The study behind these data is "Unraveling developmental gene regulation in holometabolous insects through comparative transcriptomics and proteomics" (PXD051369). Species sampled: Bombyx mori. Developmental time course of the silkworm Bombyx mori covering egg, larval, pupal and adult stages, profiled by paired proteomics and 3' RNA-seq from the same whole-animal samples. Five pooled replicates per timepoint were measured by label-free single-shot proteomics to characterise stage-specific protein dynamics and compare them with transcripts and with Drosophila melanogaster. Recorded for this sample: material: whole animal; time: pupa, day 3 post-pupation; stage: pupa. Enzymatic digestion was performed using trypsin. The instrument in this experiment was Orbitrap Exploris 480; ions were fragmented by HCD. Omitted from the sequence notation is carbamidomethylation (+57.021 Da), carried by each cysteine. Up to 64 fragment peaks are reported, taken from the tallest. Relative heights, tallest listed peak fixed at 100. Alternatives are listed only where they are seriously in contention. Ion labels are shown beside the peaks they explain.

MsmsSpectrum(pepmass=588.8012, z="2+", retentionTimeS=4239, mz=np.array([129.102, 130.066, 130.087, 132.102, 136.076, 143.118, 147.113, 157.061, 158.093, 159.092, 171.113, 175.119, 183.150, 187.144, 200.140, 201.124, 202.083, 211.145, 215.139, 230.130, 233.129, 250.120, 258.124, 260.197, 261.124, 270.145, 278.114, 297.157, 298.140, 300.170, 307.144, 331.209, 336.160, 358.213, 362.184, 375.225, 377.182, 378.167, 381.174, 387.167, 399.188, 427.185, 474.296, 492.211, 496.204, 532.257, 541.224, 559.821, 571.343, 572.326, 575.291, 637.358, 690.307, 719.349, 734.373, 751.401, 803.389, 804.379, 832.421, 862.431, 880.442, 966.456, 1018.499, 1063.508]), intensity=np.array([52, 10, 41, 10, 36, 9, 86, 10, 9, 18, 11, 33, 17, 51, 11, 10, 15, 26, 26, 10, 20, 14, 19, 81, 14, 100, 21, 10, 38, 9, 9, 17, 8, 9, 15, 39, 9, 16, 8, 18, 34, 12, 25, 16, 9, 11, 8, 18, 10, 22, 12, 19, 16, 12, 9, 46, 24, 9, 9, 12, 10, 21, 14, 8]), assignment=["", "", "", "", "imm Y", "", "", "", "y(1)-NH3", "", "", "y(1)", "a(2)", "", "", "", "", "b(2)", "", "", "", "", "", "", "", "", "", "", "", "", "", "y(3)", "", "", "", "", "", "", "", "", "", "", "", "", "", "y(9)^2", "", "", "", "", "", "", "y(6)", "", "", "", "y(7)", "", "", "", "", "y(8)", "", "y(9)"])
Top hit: IPYIDEN(+0.98)GVR (almost certain, 98%)
Modifications: deamidation on N7
Molecular formula: C52H81N13O18
Monoisotopic mass: 1175.5823 Da
Precursor error: +4.8 ppm
Explained intensity: 16%
Backbone bonds with an ion: 6 of 9
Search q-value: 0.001
Organism: Bombyx mori
Stretches of unproven order: D5-N7, G8-V9